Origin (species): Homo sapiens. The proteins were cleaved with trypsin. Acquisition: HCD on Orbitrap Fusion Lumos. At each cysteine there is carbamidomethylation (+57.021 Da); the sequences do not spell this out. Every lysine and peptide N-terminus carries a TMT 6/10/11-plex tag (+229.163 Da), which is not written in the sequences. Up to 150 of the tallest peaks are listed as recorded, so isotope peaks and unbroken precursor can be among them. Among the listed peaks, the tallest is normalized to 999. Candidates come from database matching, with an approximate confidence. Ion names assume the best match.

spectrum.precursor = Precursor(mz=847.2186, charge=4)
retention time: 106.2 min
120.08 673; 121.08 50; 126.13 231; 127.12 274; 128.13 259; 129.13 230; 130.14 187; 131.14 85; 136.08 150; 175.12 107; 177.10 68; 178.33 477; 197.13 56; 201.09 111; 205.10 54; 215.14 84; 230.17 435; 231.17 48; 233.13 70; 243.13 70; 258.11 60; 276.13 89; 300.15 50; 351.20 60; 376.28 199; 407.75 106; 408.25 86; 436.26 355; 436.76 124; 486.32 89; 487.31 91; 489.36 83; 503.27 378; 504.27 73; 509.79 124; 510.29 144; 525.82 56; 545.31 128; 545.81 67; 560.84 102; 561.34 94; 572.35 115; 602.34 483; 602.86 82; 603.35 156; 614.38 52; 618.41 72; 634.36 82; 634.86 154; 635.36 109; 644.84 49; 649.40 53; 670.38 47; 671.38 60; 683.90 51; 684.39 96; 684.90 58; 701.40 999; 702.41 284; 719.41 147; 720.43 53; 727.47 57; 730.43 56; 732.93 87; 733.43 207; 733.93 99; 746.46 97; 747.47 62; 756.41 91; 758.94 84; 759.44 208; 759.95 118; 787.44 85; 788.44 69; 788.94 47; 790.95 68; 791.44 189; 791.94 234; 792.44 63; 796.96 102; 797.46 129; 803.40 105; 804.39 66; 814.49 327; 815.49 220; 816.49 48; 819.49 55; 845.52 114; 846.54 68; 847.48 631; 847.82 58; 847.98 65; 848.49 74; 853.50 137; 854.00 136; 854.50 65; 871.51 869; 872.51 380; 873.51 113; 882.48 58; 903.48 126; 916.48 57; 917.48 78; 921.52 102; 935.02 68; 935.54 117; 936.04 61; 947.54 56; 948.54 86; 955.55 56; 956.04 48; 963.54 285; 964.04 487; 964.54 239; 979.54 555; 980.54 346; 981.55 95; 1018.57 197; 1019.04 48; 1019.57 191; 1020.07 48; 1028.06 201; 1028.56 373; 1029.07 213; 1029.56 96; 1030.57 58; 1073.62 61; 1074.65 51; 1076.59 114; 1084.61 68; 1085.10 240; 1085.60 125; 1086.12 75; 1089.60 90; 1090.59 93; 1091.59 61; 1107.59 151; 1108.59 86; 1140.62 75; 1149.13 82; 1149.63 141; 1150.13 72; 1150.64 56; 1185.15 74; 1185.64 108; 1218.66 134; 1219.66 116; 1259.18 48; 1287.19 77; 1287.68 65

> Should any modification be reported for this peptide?
Modifications to report: none.

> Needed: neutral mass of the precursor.
That works out to 3384.845 Da: (m/z − 1.00728) × 4.

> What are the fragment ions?
175.12,y1
572.35,y6
719.41,y7
882.48,y8
979.54,y9
1107.59,y10
732.93,y11 2+
796.96,y12 2+
853.50,y13 2+
935.02,y14 2+
963.54,y15 2+
1028.06,y16 2+
1084.61,y17 2+
1149.13,y18 2+
503.27,b3
602.34,b4
701.40,b5
814.49,b6
871.51,b7
1018.57,b8
1089.60,b9
1218.66,b10
1019.04,y16-H2O 2+
1140.62,y18-NH3 2+
177.10,int GF-CO
201.09,int AE
205.10,int GF
215.14,int EL-CO
243.13,int EL
276.13,int GFA
300.15,int LEG
486.32,int QK
614.38,int QKQ
727.47,int LQKQ
120.08,immonium F
136.08,immonium Y
230.17,whole tag
126.13,tag reporter
127.12,tag reporter
128.13,tag reporter
129.13,tag reporter
130.14,tag reporter
131.14,tag reporter
121.08,immonium F isotope
231.17,whole tag isotope
504.27,b3 isotope
702.41,b5 isotope
797.46,y12 2+ isotope
815.49,b6 isotope
816.49,b6 2nd isotope
854.00,y13 2+ isotope
854.50,y13 2+ 2nd isotope
872.51,b7 isotope
873.51,b7 2nd isotope
964.04,y15 2+ isotope
964.54,y15 2+ 2nd isotope
980.54,y9 isotope
981.55,y9 2nd isotope
1019.57,b8 isotope
1028.56,y16 2+ isotope
1029.07,y16 2+ 2nd isotope
1108.59,y10 isotope
1149.63,y18 2+ isotope
1150.13,y18 2+ 2nd isotope
1150.64,y18 2+ 3rd isotope
1219.66,b10 isotope

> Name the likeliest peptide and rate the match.
ASDVVLGFAELEGYLQKQPYFGAVIGR [secure, 99%]